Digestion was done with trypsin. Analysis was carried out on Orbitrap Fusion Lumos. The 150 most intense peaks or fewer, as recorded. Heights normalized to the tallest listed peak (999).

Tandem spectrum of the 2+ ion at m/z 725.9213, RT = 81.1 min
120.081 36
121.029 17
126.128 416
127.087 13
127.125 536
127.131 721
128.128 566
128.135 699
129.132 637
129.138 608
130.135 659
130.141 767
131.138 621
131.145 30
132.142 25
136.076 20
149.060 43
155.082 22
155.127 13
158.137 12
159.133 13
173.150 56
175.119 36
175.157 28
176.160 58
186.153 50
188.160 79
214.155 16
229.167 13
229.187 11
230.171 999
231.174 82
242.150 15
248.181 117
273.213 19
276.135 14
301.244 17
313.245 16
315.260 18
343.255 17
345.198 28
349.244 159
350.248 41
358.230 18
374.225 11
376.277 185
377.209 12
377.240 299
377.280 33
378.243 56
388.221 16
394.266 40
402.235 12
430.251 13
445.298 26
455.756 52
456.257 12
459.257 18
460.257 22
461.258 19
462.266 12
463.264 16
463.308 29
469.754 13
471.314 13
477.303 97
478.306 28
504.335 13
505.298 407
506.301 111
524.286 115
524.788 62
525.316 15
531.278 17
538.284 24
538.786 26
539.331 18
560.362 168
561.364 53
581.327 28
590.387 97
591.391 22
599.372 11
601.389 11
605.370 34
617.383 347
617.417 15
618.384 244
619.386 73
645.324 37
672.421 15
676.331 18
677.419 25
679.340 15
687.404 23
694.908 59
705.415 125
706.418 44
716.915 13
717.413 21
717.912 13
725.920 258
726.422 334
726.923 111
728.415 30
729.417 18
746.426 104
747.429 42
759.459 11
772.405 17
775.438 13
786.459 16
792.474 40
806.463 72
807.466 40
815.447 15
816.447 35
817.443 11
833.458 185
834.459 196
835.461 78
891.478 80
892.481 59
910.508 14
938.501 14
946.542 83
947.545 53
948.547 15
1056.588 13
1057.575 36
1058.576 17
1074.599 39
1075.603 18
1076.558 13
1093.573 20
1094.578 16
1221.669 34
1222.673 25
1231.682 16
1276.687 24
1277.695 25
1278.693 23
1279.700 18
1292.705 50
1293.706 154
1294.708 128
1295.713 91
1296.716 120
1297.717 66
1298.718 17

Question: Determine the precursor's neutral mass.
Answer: 1449.828 Da, obtained as 2 × (m/z − 1.00728).

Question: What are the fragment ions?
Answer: 230.171 = tag ion | 130.141 = reporter | 127.131 = reporter | 128.135 = reporter | 130.135 = reporter | 129.132 = reporter | 131.138 = reporter | 129.138 = reporter | 128.128 = reporter | 127.125 = reporter | 126.128 = reporter | 505.298 = b2 | 617.383 = y4 | 726.422 = p^2+i | 377.240 = b1 | 725.920 = p^2 | 618.384 = y4+i | 834.459 = b5 | 376.277 = y1 | 833.458 = y6 | 560.362 = y3 | 349.244 = a1 | 705.415 = b4 | 726.923 = p^2+2i | 506.301 = b2+i | 746.426 = y5 | 477.303 = a2 | 590.387 = a3 | 946.542 = y7 | 231.174 = tag ion+i | 891.478 = b6 | 835.461 = b5+i | 619.386 = y4+2i | 806.463 = a5 | 892.481 = b6+i | 378.243 = b1+i | 947.545 = y7+i | 561.364 = y3+i | 706.418 = b4+i | 747.429 = y5+i | 350.248 = a1+i | 807.466 = a5+i | 1074.599 = y8 | 1057.575 = y8-17 | 120.081 = imm F | 816.447 = b5-18 | 377.280 = y1+i | 131.145 = reporter | 728.415 = y5-18 | 463.308 = y2 | 478.306 = a2+i | 445.298 = y2-18 | 132.142 = reporter+i | 677.419 = a4 | 687.404 = b4-18 | 155.082 = int. GP | 591.391 = a3+i | 717.413 = p-17^2 | 1075.603 = y8+i | 729.417 = y5-18+i | 1058.576 = y8-17+i | 214.155 = int. QL-28 | 242.150 = int. QL | 815.447 = y6-18 | 948.547 = y7+2i | 716.915 = p-18^2 | 1056.588 = y8-18 | 717.912 = p-17^2+i | 127.087 = int. GP-28 | 817.443 = b5-18+i | 599.372 = y4-18

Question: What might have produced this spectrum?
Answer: {"[TMT6plex]-FQLSEGPSK[TMT6plex]": 0.99}

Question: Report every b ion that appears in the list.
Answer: b1, b2, b4, b5 and b6.

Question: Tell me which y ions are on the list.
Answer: y1, y2, y3, y4, y5, y6, y7 and y8.

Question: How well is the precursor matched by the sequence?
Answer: The deviation from the calculated m/z of 725.9189 is +3.3 ppm.

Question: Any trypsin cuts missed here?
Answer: No.